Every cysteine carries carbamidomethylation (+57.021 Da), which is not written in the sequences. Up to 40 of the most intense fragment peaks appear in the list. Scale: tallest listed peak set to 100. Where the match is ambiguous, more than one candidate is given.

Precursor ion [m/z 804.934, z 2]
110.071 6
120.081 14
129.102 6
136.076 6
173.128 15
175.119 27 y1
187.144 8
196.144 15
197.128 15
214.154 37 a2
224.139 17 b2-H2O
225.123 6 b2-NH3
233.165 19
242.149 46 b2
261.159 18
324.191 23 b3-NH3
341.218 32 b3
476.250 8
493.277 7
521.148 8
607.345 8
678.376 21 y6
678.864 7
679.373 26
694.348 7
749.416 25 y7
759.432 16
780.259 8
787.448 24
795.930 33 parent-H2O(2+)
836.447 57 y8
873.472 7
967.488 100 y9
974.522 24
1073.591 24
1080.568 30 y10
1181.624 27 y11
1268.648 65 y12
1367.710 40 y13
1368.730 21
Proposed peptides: {"QLVSTIMSASTTTLR": "very high"}
Measured neutral mass: 1607.853 Da; Stretches of unproven order: Q1-L2, S10-L14

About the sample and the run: The sample originates from Homo sapiens. For these spectra the fragmentation method was HCD.